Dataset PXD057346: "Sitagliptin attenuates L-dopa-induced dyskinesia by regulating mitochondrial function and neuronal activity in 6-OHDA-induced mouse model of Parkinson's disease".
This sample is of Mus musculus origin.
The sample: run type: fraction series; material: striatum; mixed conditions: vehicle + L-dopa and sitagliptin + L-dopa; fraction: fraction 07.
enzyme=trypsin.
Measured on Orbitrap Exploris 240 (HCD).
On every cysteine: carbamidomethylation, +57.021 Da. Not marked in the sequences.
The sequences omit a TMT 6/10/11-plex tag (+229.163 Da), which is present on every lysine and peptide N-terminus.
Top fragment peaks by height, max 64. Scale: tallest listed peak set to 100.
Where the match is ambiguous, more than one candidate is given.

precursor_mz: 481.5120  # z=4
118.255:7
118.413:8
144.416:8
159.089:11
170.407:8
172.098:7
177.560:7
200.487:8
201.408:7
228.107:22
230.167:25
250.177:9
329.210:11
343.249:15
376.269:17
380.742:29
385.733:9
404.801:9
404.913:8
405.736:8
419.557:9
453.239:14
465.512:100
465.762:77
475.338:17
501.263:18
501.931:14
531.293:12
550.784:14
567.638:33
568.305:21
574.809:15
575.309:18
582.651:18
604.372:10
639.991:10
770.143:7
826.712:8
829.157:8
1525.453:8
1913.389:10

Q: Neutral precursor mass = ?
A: 1922.019 Da, the result of (m/z minus 1.00728) times 4.

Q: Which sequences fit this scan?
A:
#1 LRM[Oxidation]ESWDREVK: firm

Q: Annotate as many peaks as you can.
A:
Imm-W: 159.089
cleaved tag: 230.167
b2^2+: 250.177
b1: 343.249
y1: 376.269
y4^2+: 380.742
precursor-64^4+: 465.512
precursor-64^4+ isotope: 465.762
y2: 475.338
y6^2+: 531.293
y7^2+: 574.809
y7^2+ isotope: 575.309
y3: 604.372

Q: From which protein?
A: NADH dehydrogenase [ubiquinone] 1 beta subcomplex subunit 9 (Ndufb9, Q9CQJ8), residues 128 to 138.